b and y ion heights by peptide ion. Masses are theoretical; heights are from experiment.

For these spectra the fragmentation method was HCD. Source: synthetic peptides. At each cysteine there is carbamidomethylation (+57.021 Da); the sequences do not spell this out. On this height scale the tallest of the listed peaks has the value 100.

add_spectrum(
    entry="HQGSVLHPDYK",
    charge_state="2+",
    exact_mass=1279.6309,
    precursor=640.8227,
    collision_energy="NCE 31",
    data=[
    (147.113, 10, "y1"),
    (266.125, 66, "b2"),
    (310.176, 73, "y2"),
    (380.198, 8, "b7^2+"),
    (425.203, 8, "y3"),
    (486.238, 50, "b9^2+"),
    (509.247, 6, "b5"),
    (522.256, 100, "y4"),
    (567.770, 13, "b10^2+"),
    (572.293, 7, "y10^2+"),
    (622.331, 45, "b6"),
    (659.315, 16, "y5"),
    (759.390, 43, "b7"),
    (772.399, 11, "y6"),
    (958.499, 8, "y8"),
    (971.469, 23, "b9"),
    (1015.521, 77, "y9"),
    (1143.579, 21, "y10")
]
)

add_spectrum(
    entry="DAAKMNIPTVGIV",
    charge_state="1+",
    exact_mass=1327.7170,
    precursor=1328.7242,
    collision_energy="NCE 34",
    data=[
    (187.071, 10, "b2"),
    (258.108, 10, "b3"),
    (386.203, 18, "b4"),
    (387.260, 5, "y4"),
    (517.244, 40, "b5"),
    (585.361, 60, "y6"),
    (631.287, 77, "b6"),
    (744.371, 100, "b7"),
    (841.424, 6, "b8"),
    (942.471, 5, "b9"),
    (1041.540, 20, "b10"),
    (1071.623, 3, "y10"),
    (1098.561, 5, "b11"),
    (1211.645, 6, "b12")
]
)

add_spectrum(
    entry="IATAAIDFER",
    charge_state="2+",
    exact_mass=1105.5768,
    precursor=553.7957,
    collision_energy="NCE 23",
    data=[
    (175.119, 4, "y1"),
    (185.128, 73, "b2"),
    (286.176, 27, "b3"),
    (304.162, 3, "y2"),
    (357.213, 17, "b4"),
    (375.693, 4, "y6^2+"),
    (411.211, 2, "y7^2+"),
    (428.250, 25, "b5"),
    (451.230, 12, "y3"),
    (461.735, 60, "y8^2+"),
    (497.254, 5, "y9^2+"),
    (541.334, 8, "b6"),
    (566.257, 47, "y4"),
    (656.361, 2, "b7"),
    (679.341, 62, "y5"),
    (750.378, 80, "y6"),
    (821.415, 43, "y7"),
    (922.463, 100, "y8"),
    (993.500, 27, "y9")
]
)

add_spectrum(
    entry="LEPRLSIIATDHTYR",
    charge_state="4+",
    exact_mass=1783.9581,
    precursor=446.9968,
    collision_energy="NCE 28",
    data=[
    (175.119, 1, "y1"),
    (243.134, 11, "b2"),
    (288.648, 5, "y4^2+"),
    (338.182, 1, "y2"),
    (346.162, 2, "y5^2+"),
    (396.685, 4, "y6^2+"),
    (432.204, 6, "y7^2+"),
    (439.230, 3, "y3"),
    (488.746, 4, "y8^2+"),
    (514.951, 100, "y13^3+"),
    (557.965, 8, "y14^3+"),
    (576.289, 4, "y4"),
    (691.316, 3, "y5"),
    (696.404, 2, "b6"),
    (792.363, 3, "y6"),
    (809.488, 1, "b7"),
    (863.401, 3, "y7")
]
)

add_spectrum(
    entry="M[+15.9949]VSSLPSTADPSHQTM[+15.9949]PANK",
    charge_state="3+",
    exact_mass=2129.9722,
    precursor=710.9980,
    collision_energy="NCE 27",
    data=[
    (247.111, 31, "b2"),
    (261.156, 3, "y2"),
    (334.143, 14, "b3"),
    (421.175, 4, "b4"),
    (429.246, 9, "y4"),
    (471.727, 1, "y8^2+"),
    (534.259, 5, "b5"),
    (563.769, 10, "y10^2+"),
    (621.283, 2, "y11^2+"),
    (656.801, 1, "y12^2+"),
    (677.329, 2, "y6"),
    (707.325, 3, "y13^2+"),
    (750.841, 4, "y14^2+"),
    (799.367, 100, "y15^2+"),
    (805.387, 2, "y7"),
    (855.909, 10, "y16^2+"),
    (890.429, 1, "b9"),
    (899.425, 14, "y17^2+"),
    (942.941, 56, "y18^2+"),
    (992.476, 3, "y19^2+"),
    (1126.531, 10, "y10"),
    (1241.558, 2, "y11")
]
)

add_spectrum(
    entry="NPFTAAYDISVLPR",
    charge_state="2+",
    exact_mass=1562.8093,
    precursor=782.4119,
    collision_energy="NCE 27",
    data=[
    (175.119, 2, "y1"),
    (212.103, 20, "b2"),
    (272.172, 32, "y2"),
    (359.171, 42, "b3"),
    (385.256, 27, "y3"),
    (460.219, 19, "b4"),
    (484.324, 9, "y4"),
    (531.256, 9, "b5"),
    (571.356, 32, "y5"),
    (602.293, 20, "b6"),
    (676.864, 4, "y12^2+"),
    (684.440, 32, "y6"),
    (725.390, 32, "y13^2+"),
    (799.467, 49, "y7"),
    (880.384, 6, "b8"),
    (962.531, 88, "y8"),
    (993.468, 5, "b9"),
    (1033.568, 100, "y9"),
    (1104.605, 87, "y10"),
    (1205.652, 95, "y11"),
    (1292.652, 2, "b12"),
    (1352.721, 28, "y12")
]
)

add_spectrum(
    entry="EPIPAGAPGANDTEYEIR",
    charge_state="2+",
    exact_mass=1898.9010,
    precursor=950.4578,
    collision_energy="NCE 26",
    data=[
    (175.119, 4, "y1"),
    (227.103, 4, "b2"),
    (288.203, 3, "y2"),
    (340.187, 4, "b3"),
    (580.309, 3, "y4"),
    (632.794, 23, "y11^2+"),
    (636.335, 7, "b7"),
    (668.312, 6, "y12^2+"),
    (696.823, 3, "y13^2+"),
    (709.352, 3, "y5"),
    (780.868, 99, "y15^2+"),
    (810.399, 5, "y6"),
    (837.410, 8, "y16^2+"),
    (1039.469, 3, "y8"),
    (1167.528, 5, "y10"),
    (1264.580, 100, "y11"),
    (1335.618, 6, "y12"),
    (1392.639, 16, "y13"),
    (1463.676, 5, "y14"),
    (1560.729, 32, "y15")
]
)

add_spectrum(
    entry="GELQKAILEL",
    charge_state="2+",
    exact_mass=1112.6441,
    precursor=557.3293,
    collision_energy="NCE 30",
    data=[
    (132.102, 68, "y1"),
    (187.071, 33, "b2"),
    (261.145, 23, "y2"),
    (300.155, 18, "b3"),
    (314.177, 3, "b6^2+"),
    (370.719, 8, "b7^2+"),
    (374.229, 12, "y3"),
    (427.261, 5, "b8^2+"),
    (428.214, 12, "b4"),
    (464.297, 10, "y8^2+"),
    (556.309, 8, "b5"),
    (627.346, 45, "b6"),
    (686.445, 25, "y6"),
    (740.430, 100, "b7"),
    (814.503, 17, "y7"),
    (853.514, 78, "b8"),
    (927.587, 15, "y8"),
    (982.557, 40, "b9")
]
)

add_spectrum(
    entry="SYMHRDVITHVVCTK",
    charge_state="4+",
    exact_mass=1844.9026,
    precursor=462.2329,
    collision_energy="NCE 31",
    data=[
    (147.113, 47, "y1"),
    (248.160, 33, "y2"),
    (251.103, 24, "b2"),
    (260.105, 5, "b4^2+"),
    (372.197, 42, "y6^2+"),
    (395.669, 10, "b6^2+"),
    (408.191, 43, "y3"),
    (414.201, 5, "b10^3+"),
    (422.721, 18, "y7^2+"),
    (443.243, 5, "y11^3+"),
    (445.203, 19, "b7^2+"),
    (447.224, 3, "b11^3+"),
    (488.930, 37, "y12^3+"),
    (501.745, 10, "b8^2+"),
    (507.260, 79, "y4"),
    (528.797, 4, "y9^2+"),
    (532.610, 100, "y13^3+"),
    (552.269, 10, "b9^2+"),
    (586.964, 20, "y14^3+"),
    (606.328, 67, "y5"),
    (620.798, 18, "b10^2+"),
    (670.332, 5, "b11^2+"),
    (743.387, 21, "y6"),
    (844.435, 13, "y7"),
    (889.398, 10, "b7"),
    (1002.483, 4, "b8"),
    (1103.530, 9, "b9")
]
)

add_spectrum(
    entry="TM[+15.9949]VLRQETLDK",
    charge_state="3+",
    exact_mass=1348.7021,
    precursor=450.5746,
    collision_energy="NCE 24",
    data=[
    (147.113, 8, "y1"),
    (249.090, 13, "b2"),
    (262.140, 4, "y2"),
    (309.176, 3, "b5^2+"),
    (348.159, 4, "b3"),
    (437.726, 3, "b7^2+"),
    (445.241, 13, "y7^2+"),
    (476.271, 3, "y4"),
    (488.250, 2, "b8^2+"),
    (501.783, 25, "y8^2+"),
    (551.317, 100, "y9^2+"),
    (602.306, 3, "b10^2+"),
    (624.834, 29, "y10^2+")
]
)

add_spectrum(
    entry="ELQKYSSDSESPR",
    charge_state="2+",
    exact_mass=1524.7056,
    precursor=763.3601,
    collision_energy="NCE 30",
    data=[
    (175.119, 4, "y1"),
    (243.134, 6, "b2"),
    (272.172, 9, "y2"),
    (359.204, 14, "y3"),
    (371.193, 12, "b3"),
    (488.246, 1, "y4"),
    (499.287, 5, "b4"),
    (575.278, 26, "y5"),
    (578.267, 21, "y10^2+"),
    (642.297, 14, "y11^2+"),
    (662.351, 14, "b5"),
    (690.305, 8, "y6"),
    (698.839, 11, "y12^2+"),
    (749.383, 4, "b6"),
    (777.337, 19, "y7"),
    (864.369, 74, "y8"),
    (951.442, 5, "b8"),
    (1027.433, 100, "y9"),
    (1155.528, 38, "y10"),
    (1283.586, 7, "y11")
]
)

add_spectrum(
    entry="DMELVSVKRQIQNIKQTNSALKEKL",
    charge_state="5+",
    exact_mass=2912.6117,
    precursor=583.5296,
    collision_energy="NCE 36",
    data=[
    (132.102, 38, "y1"),
    (247.075, 100, "b2"),
    (259.171, 2, "y4^2+"),
    (260.197, 50, "y2"),
    (315.713, 8, "y5^2+"),
    (351.231, 5, "y6^2+"),
    (376.117, 60, "b3"),
    (389.239, 21, "y3"),
    (394.747, 6, "y7^2+"),
    (420.582, 2, "y11^3+"),
    (451.769, 3, "y8^2+"),
    (458.277, 1, "y12^3+"),
    (489.201, 8, "b4"),
    (496.291, 2, "y13^3+"),
    (502.293, 8, "y9^2+"),
    (517.334, 30, "y4"),
    (630.370, 16, "y11^2+"),
    (650.358, 2, "b11^2+"),
    (671.392, 5, "y17^3+"),
    (686.912, 3, "y12^2+"),
    (714.090, 7, "y18^3+"),
    (743.933, 4, "y13^2+"),
    (747.113, 5, "y19^3+"),
    (776.124, 37, "y20^3+"),
    (788.488, 13, "y7"),
    (809.146, 22, "y21^3+"),
    (846.841, 6, "y22^3+"),
    (902.531, 7, "y8"),
    (1003.578, 9, "y9"),
    (1131.637, 5, "y10")
]
)

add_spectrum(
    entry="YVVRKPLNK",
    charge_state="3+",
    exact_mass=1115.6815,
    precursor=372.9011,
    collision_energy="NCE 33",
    data=[
    (147.113, 39, "y1"),
    (236.150, 20, "y4^2+"),
    (261.156, 59, "y2"),
    (263.139, 12, "b2"),
    (374.240, 15, "y3"),
    (378.248, 5, "y6^2+"),
    (427.782, 100, "y7^2+"),
    (428.774, 4, "b7^2+"),
    (471.293, 30, "y4"),
    (477.316, 95, "y8^2+"),
    (518.309, 5, "b4"),
    (599.388, 11, "y5"),
    (646.404, 16, "b5"),
    (755.489, 12, "y6"),
    (854.557, 7, "y7")
]
)

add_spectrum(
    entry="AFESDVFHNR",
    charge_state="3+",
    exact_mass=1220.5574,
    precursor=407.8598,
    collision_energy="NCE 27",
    data=[
    (175.119, 40, "y1"),
    (213.614, 11, "y3^2+"),
    (219.113, 30, "b2"),
    (287.148, 25, "y4^2+"),
    (289.162, 29, "y2"),
    (336.682, 23, "y5^2+"),
    (394.196, 17, "y6^2+"),
    (426.221, 70, "y3"),
    (437.712, 69, "y7^2+"),
    (502.233, 50, "y8^2+"),
    (573.289, 100, "y4"),
    (575.767, 16, "y9^2+"),
    (672.358, 26, "y5"),
    (787.385, 30, "y6"),
    (874.417, 25, "y7"),
    (1003.459, 5, "y8")
]
)